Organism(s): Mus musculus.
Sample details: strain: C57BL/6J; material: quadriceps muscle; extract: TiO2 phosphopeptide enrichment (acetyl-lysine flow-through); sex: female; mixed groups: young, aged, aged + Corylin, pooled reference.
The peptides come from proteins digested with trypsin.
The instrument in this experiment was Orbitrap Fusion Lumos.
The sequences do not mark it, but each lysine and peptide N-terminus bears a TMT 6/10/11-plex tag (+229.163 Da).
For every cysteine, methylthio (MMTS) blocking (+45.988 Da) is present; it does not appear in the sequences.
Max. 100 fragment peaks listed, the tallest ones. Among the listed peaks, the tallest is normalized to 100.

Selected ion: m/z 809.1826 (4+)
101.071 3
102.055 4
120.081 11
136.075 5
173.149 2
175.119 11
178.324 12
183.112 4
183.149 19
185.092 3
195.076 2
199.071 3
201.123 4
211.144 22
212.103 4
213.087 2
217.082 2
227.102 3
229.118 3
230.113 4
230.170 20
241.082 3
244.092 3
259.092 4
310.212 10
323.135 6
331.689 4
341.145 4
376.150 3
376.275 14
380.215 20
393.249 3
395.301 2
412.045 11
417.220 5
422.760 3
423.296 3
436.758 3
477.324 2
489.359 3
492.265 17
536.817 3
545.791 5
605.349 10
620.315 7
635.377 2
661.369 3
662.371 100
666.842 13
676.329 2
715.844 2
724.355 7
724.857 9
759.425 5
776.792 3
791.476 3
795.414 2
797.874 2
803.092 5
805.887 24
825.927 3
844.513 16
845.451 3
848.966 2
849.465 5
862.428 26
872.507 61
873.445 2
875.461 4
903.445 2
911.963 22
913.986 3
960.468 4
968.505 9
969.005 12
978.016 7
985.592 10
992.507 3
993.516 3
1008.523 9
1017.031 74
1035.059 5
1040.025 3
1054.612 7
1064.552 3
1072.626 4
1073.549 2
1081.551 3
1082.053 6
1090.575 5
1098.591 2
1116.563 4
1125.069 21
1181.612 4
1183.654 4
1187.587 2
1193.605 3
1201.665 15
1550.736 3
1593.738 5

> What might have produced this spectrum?
FDLGPLLSEPLVLYN(deam)QNLSNRPSFNR, 85%; alternatively FDLGPLLSEPLVLYNQ(deam)NLSNRPSFNR, 5%; alternatively FDLGPLLSEPLVLYNQN(deam)LSNRPSFNR, 5%

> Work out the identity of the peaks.
662.371: b4, 1017.031: y17++, 872.507: b6, 862.428: y14++, 805.887: y13++, 211.144: internal PL, 911.963: y15++, 1125.069: y19++, 230.170: intact tag, 183.149: internal PL-CO, 492.265: b2, 844.513: a6, 1201.665: b9, 666.842: y11++, 969.005: y16++ 13C, 175.119: y1, 120.081: Imm-F, 605.349: b3, 985.592: b7, 310.212: internal PLV, 724.857: y12++ 13C, 968.505: y16++, 1008.523: y17-NH3++, 724.355: y12++, 620.315: y5, 1054.612: b8-H2O, 1082.053: y18++ 13C, 759.425: b5, 1593.738: y13-NH3, 1090.575: y9, 136.075: Imm-Y, 545.791: y9++, 102.055: Imm-E, 1072.626: b8, 1183.654: b9-H2O, 201.123: internal LS, 1181.612: y20++, 183.112: internal LS-H2O, 960.468: y8-NH3, 1116.563: y19-NH3++, 1081.551: y18++, 423.296: internal PLVL, 199.071: internal SE-H2O, 185.092: internal PS, 227.102: internal EP, 101.071: Imm-Q, 229.118: internal DL, 244.092: internal N(deam)Q, 1073.549: y9-NH3, 217.082: internal SE, 1187.587: y10-NH3, 715.844: y12-NH3++, 903.445: y15-NH3++

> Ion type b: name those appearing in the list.
b2, b3, b4, b5, b6, b7, b8 and b9.

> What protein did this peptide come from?
Myozenin-1 (Myoz1, Q9JK37), residues 242 to 267.